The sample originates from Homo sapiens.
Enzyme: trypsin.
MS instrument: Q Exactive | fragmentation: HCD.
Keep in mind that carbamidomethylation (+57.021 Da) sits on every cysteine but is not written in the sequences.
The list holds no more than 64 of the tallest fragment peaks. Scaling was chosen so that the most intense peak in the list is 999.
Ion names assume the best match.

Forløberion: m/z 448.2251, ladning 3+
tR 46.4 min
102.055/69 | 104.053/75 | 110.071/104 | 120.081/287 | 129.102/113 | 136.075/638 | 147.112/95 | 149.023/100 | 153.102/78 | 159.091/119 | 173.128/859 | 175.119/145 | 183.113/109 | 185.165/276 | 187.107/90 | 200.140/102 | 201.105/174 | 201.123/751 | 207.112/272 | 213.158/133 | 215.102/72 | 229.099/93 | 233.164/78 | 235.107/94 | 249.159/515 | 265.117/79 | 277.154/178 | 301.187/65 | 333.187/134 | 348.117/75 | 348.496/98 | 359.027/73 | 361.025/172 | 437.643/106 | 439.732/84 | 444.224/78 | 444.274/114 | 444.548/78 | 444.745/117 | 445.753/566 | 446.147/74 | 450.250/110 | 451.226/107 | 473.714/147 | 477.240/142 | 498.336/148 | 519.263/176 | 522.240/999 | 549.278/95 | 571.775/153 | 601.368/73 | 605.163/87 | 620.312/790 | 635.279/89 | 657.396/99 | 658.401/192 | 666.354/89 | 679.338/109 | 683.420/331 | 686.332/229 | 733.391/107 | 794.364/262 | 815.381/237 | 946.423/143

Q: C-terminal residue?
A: R, that is, arginine.

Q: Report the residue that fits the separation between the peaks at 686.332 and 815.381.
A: Delta = 129.049; match: glutamate (E) (residue mass 129.043).

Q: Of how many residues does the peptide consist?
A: It has 11 residues.

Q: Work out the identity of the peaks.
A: 102.055 [imm. E] | 104.053 [imm. M] | 110.071 [imm. H] | 173.128 [a(2)] | 175.119 [y(1)] | 183.113 [b(2)-H2O] | 201.123 [b(2)] | 348.496 [y(8)³⁺] | 473.714 [y(7)²⁺] | 522.240 [y(8)²⁺] | 549.278 [y(4)] | 571.775 [y(9)²⁺] | 686.332 [y(5)] | 815.381 [y(6)] | 946.423 [y(7)]

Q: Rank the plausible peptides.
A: SLVPMEHCITR (confidence 99%)